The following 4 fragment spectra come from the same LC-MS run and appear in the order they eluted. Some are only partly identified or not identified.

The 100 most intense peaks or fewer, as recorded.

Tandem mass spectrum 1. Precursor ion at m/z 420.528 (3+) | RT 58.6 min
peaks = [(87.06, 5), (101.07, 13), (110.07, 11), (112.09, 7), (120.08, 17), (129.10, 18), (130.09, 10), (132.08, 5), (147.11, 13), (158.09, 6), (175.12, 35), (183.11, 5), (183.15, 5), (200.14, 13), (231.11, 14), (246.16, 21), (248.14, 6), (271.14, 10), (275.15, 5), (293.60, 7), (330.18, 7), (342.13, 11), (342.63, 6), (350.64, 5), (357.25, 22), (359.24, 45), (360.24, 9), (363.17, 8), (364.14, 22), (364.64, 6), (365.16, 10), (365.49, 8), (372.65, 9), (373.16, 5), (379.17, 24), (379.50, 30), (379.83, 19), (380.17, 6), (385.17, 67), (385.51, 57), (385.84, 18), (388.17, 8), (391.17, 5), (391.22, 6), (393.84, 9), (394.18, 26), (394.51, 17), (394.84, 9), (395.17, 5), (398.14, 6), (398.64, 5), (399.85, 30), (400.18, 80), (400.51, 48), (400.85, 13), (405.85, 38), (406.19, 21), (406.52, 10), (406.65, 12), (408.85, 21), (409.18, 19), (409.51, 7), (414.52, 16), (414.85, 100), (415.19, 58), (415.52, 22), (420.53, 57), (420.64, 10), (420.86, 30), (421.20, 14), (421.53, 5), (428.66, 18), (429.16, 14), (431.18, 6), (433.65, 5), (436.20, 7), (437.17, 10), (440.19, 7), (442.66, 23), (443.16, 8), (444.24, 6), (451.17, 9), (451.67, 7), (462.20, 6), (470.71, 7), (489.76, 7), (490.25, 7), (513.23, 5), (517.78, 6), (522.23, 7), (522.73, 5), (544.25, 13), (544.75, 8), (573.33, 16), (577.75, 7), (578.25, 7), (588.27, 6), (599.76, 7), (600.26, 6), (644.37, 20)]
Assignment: QFNTTAAELAR with a calcium ion in place of two protons (+37.947 Da) (unlocalised)
Match confidence: fairly high, 90%
What each peak is: 87.06 = Imm-N; 101.07 = a1; 112.09 = Imm-R-17; 120.08 = Imm-F; 158.09 = y1-17; 175.12 = y1; 246.16 = y2; 248.14 = a2; 359.24 = y3; 360.24 = y3+i; 363.17 = internal FNT; 385.17 = y7(2+); 414.52 = parent-18(3+); 414.85 = parent-17(3+); 415.19 = parent-17(3+)+i; 415.52 = parent-17(3+)+2i; 420.53 = parent(3+); 420.86 = parent(3+)+i; 421.20 = parent(3+)+2i

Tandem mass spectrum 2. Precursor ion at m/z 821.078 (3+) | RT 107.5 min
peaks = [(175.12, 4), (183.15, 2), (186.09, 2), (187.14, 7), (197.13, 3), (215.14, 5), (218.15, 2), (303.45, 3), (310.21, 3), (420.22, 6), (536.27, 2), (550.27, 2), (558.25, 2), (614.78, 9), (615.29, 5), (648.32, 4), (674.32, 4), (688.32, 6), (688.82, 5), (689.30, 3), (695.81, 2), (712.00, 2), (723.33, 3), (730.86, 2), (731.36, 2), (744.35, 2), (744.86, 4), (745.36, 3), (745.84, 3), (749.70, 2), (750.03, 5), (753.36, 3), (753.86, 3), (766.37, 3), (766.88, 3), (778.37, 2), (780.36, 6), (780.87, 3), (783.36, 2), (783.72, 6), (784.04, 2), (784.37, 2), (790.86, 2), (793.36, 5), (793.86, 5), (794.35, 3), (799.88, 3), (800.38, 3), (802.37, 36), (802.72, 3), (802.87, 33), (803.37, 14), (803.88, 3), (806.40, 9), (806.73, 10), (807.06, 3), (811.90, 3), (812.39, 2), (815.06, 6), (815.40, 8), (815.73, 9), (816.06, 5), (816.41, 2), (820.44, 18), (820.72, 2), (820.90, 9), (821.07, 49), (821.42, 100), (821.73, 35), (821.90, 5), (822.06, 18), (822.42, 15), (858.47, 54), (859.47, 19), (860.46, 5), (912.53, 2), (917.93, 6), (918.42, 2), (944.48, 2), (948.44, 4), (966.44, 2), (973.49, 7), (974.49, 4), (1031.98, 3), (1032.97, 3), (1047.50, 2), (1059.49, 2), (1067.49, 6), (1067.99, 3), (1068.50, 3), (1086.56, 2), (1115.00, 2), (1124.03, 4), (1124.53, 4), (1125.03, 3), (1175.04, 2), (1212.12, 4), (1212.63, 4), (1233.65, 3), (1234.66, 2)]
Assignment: ITLANNPSHLEFIDPIVEGSTR, carrying a potassium ion in place of a proton (+37.956 Da) at an undetermined site
Match confidence: fairly high, 90%
What each peak is: 175.12 = y1; 186.09 = internal AN; 187.14 = a2; 197.13 = b2-18; 215.14 = b2; 310.21 = b3-18; 420.22 = y4; 614.78 = b11(2+); 615.29 = b11(2+)+i; 648.32 = y6; 688.32 = b12(2+); 688.82 = b12(2+)+i; 712.00 = y19(3+); 744.86 = b13(2+); 745.36 = b13(2+)+i; 749.70 = y20(3+); 750.03 = y20(3+)+i; 793.36 = b14-18(2+); 793.86 = b14-18(2+)+i; 802.37 = b14(2+); 802.87 = b14(2+)+i; 803.37 = b14(2+)+2i; 803.88 = b14(2+)+3i; 815.06 = parent-18(3+); 815.40 = parent-18(3+)+i; 815.73 = parent-18(3+)+2i; 816.06 = parent-18(3+)+3i; 821.07 = parent(3+); 858.47 = y8; 859.47 = y8+i; 860.46 = y8+2i; 917.93 = y16(2+); 966.44 = y17-17(2+); 973.49 = y9; 974.49 = y9+i; 1031.98 = y18(2+); 1067.49 = y19(2+); 1067.99 = y19(2+)+i; 1068.50 = y19(2+)+2i; 1086.56 = y10; 1124.03 = y20(2+); 1124.53 = y20(2+)+i; 1125.03 = y20(2+)+2i; 1233.65 = y11; 1234.66 = y11+i

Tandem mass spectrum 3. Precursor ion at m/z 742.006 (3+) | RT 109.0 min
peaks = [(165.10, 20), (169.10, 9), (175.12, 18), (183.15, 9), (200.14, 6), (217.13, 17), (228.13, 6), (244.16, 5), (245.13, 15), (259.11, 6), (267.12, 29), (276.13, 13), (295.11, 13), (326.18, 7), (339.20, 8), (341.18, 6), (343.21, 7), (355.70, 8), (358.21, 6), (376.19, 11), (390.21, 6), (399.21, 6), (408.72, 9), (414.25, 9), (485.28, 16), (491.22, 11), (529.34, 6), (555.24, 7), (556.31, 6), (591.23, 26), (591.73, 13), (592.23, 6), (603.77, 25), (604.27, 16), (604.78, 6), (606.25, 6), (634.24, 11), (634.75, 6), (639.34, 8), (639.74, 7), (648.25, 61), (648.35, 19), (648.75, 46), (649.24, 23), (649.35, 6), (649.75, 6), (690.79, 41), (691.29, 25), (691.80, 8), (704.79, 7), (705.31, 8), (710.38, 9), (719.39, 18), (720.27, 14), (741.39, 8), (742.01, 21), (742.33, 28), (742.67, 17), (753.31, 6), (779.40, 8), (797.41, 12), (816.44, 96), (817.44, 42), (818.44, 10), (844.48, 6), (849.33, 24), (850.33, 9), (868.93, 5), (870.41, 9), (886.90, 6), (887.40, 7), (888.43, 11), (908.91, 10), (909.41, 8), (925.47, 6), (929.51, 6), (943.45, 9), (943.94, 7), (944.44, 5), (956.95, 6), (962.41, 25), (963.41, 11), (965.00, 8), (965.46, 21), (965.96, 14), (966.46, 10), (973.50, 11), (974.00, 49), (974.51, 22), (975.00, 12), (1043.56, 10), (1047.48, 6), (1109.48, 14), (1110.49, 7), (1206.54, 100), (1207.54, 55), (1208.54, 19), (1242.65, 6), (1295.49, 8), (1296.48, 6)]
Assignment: MYLGEIYGTDNIPAYAAPAR, carrying a calcium ion in place of two protons (+37.947 Da) at an undetermined site
Match confidence: fairly high, 90%
What each peak is: 175.12 = y1; 267.12 = a2; 295.11 = b2; 326.18 = y3-17; 343.21 = y3; 408.72 = y8(2+); 414.25 = y4; 485.28 = y5; 648.35 = y6; 649.35 = y6+i; 719.39 = y7; 816.44 = y8; 817.44 = y8+i; 818.44 = y8+2i; 870.41 = b7; 908.91 = y17(2+); 909.41 = y17(2+)+i; 929.51 = y9; 956.95 = y18-17(2+); 965.46 = y18(2+); 965.96 = y18(2+)+i; 966.46 = y18(2+)+2i; 1043.56 = y10; 1295.49 = b11

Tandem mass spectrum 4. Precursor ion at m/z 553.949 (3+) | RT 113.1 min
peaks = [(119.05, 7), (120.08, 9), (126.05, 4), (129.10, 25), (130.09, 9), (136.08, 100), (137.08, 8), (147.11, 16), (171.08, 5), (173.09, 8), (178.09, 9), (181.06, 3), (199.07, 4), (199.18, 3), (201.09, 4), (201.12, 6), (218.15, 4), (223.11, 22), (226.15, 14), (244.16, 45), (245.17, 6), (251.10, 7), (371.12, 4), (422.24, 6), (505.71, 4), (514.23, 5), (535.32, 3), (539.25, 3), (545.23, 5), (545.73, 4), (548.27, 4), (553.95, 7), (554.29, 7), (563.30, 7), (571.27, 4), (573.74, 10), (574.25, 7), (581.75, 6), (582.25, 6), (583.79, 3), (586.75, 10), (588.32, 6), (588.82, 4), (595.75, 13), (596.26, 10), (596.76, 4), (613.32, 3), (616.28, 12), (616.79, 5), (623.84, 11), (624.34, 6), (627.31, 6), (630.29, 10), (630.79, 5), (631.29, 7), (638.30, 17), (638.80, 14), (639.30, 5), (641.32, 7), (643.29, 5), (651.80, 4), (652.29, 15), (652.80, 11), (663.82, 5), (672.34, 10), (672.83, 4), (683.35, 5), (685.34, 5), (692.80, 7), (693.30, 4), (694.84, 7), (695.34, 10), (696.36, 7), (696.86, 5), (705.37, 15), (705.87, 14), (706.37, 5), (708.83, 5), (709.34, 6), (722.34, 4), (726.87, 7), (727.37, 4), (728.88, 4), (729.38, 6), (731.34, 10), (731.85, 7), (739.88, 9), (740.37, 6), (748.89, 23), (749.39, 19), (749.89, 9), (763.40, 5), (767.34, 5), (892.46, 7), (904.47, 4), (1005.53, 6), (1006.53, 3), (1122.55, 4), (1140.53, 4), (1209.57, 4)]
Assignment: YSYAGGIPLETLIPK with a calcium ion in place of two protons (+37.947 Da); the site is not settled
Match confidence: low, 40%
What each peak is: 129.10 = y1-18; 130.09 = y1-17; 136.08 = Imm-Y; 137.08 = Imm-Y+i; 147.11 = y1; 223.11 = a2; 226.15 = y2-18; 244.16 = y2; 245.17 = y2+i; 251.10 = b2; 548.27 = parent-17(3+); 553.95 = parent(3+); 588.32 = y11(2+); 588.82 = y11(2+)+i; 623.84 = y12(2+); 624.34 = y12(2+)+i; 696.36 = y13-18(2+); 696.86 = y13-18(2+)+i; 705.37 = y13(2+); 705.87 = y13(2+)+i; 706.37 = y13(2+)+2i; 739.88 = y14-18(2+); 740.37 = y14-18(2+)+i; 748.89 = y14(2+); 749.39 = y14(2+)+i; 749.89 = y14(2+)+2i

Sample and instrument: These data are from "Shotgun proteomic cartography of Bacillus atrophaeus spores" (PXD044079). Species: Bacillus atrophaeus ATCC 9372. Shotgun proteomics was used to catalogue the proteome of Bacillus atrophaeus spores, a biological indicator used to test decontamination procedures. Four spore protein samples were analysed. The sample: strain: ATCC 9372; material: spores; extract: SDS-PAGE single band, trypsin digest. The protease used was trypsin. The instrument was Q Exactive HF.